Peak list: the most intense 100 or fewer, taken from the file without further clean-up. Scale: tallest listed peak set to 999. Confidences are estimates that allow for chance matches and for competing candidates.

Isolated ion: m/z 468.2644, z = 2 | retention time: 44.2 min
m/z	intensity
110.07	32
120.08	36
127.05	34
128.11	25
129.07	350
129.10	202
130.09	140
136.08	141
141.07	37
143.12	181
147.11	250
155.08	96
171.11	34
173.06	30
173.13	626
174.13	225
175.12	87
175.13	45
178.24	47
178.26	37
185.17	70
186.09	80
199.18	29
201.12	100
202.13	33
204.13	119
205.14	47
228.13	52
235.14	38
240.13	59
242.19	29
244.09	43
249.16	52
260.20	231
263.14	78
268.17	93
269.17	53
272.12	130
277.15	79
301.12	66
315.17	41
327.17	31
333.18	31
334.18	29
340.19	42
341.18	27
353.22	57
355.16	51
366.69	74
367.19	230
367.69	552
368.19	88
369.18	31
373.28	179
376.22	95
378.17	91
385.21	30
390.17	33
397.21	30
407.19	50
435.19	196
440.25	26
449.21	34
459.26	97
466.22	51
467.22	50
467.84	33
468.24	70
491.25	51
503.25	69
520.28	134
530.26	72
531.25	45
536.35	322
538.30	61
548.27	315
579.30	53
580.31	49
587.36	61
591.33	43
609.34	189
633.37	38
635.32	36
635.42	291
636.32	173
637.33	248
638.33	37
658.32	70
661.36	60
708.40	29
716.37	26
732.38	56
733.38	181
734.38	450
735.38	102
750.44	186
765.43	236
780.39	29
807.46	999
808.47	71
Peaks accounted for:
y1	147.11
y2	260.20
y3	373.28
y4	536.35
y5	635.42
y6	750.44
y7	807.46
b2	129.07
b3	186.09
b4	301.12
y1-H2O	129.10
y1-NH3	130.09
y2-H2O	242.19
b7-H2O	658.32
AGD internal	244.09
GDV internal	272.12
VYL internal	376.22
DVY internal	378.17
GDVY internal	435.19
DVYL internal	491.25
imm. Y	136.08
y7 isotope	808.47
Candidate: GAGDVYLIK
Match probability: 99%
PTMs: none
Elemental formula: C43H70N10O13
Calculated monoisotopic mass: 934.5124 Da
Intensity explained: 37%
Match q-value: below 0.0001
Precursor neutral mass: 934.514 Da
Residues whose order the peaks leave open: G1-A2

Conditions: Material from Moorella thermoacetica ATCC 39073 was analysed. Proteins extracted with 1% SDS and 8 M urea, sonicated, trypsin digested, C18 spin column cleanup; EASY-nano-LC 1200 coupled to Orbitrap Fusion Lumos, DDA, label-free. The sample: strain: ATCC 39073. The protein sample was treated with trypsin for digestion. Instrument: Orbitrap Fusion Lumos, HCD.